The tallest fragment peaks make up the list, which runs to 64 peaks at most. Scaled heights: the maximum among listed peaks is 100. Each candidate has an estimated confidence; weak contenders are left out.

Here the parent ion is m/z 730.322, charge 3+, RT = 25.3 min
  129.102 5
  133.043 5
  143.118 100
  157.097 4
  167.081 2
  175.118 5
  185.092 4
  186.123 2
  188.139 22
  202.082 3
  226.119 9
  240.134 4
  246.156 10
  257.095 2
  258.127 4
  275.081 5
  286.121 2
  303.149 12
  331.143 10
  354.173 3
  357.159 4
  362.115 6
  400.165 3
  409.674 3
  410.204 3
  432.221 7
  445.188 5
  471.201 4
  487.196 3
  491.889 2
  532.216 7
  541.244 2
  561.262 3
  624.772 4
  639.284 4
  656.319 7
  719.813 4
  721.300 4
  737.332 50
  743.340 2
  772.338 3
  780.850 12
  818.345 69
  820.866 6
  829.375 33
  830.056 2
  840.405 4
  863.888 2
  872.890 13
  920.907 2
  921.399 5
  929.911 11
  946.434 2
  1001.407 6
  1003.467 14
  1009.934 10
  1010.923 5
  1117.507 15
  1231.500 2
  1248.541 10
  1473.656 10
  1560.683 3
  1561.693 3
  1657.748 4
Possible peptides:
1) [+57.0215]-LC[+57.0215]NSPSPQMNGKPC[+57.0215]EGEAR (high)
Mods: carbamidomethylation on the N-terminus, carbamidomethylation on C2 and carbamidomethylation on C14; Elemental formula: C86H141N29O32S3; Monoisotopic mass: 2187.9460 Da; Explained intensity: 88%; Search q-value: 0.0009; Protein: Thrombospondin-1 (THBS1, P07996); Protein positions: 461-479; Observed mass: 2187.944 Da
Assigned peaks:
| m/z | ion |
|---|---|
| 175.118 | y1+ |
| 246.156 | y2+ |
| 432.221 | y4+ |
| 561.262 | y5+ |
| 721.300 | y6+ |
| 818.345 | y7+ |
| 409.674 | y7++ |
| 946.434 | y8+ |
| 1003.467 | y9+ |
| 1117.507 | y10+ |
| 1248.541 | y11+ |
| 624.772 | y11++ |
| 1473.656 | y13+ |
| 737.332 | y13++ |
| 1560.683 | y14+ |
| 780.850 | y14++ |
| 1657.748 | y15+ |
| 829.375 | y15++ |
| 872.890 | y16++ |
| 929.911 | y17++ |
| 1009.934 | y18++ |
| 331.143 | b2+ |
| 445.188 | b3+ |
| 532.216 | b4+ |
| 1231.500 | y11-NH3+ |
| 772.338 | y14-NH3++ |
| 820.866 | y15-NH3++ |
| 863.888 | y16-H2O++ |
| 920.907 | y17-H2O++ |
| 921.399 | y17-NH3++ |
| 1001.407 | y18-NH3++ |
| 143.118 | a1+ |
| 303.149 | a2+ |
| 157.097 | int. SP-CO |
| 167.081 | int. SP-H2O |
| 185.092 | int. SP |
| 186.123 | int. GK |
| 202.082 | int. NS |
| 226.119 | int. PQ |
| 275.081 | int. C[+57.0215]N |
| 357.159 | int. PQM |
| 362.115 | int. C[+57.0215]NS |
| 410.204 | int. PSPQ |
| 471.201 | int. PQMN |
| 541.244 | int. PSPQM |
| 656.319 | int. PQMNGK |
| 133.043 | C(cam) immonium |
| 1561.693 | y14+ isotope |

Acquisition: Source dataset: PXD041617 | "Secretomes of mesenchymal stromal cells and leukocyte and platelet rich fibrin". organism=Homo sapiens. The protease here was trypsin. Instrument used: LTQ Orbitrap Elite. Fragmentation used: HCD.